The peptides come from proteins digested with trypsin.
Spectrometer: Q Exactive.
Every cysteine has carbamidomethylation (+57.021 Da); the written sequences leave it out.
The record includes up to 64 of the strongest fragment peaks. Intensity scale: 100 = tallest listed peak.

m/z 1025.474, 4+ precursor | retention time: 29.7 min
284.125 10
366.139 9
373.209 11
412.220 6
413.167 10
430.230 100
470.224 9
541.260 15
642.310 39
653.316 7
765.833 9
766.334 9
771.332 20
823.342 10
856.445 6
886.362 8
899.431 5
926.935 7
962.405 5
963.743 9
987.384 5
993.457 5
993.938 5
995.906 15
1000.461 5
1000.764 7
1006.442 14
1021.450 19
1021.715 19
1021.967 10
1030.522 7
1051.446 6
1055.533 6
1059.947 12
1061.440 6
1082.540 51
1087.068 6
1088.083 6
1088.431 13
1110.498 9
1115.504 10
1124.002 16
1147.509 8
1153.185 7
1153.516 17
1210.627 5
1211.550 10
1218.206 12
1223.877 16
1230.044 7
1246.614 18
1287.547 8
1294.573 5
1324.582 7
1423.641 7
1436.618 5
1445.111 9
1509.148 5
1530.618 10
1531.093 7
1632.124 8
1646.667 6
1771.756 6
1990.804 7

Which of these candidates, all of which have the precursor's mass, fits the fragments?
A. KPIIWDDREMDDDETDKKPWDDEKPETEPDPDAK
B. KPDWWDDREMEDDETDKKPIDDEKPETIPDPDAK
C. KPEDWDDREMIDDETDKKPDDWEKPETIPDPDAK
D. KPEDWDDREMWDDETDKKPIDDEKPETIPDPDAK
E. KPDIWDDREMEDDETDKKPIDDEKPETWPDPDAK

KPEDWDDREMIDDETDKKPDDWEKPETIPDPDAK (C).

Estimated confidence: highly likely, 90%
Explained peaks:
internal-PDA: 284.125
y4-H2O: 412.220
y4: 430.230
b4: 470.224
y6: 642.310
internal-PETIPD: 653.316
b12^2+: 765.833
b12^2+ iso1: 766.334
b6: 771.332
b13^2+: 823.342
y8: 856.445
b7: 886.362
y16^2+: 926.935
b23^3+: 963.743
b16-NH3^2+: 987.384
b16^2+: 995.906
b24^3+: 1006.442
b17-NH3^2+: 1051.446
b17^2+: 1059.947
y10: 1082.540
b27^3+: 1115.504
b18^2+: 1124.002
b28^3+: 1153.185
b28^3+ iso1: 1153.516
y11: 1210.627
b30^3+: 1223.877
b20^2+: 1230.044
b21^2+: 1287.547
b32^3+: 1294.573
b23-NH3^2+: 1436.618
b23^2+: 1445.111
b24^2+: 1509.148
b16: 1990.804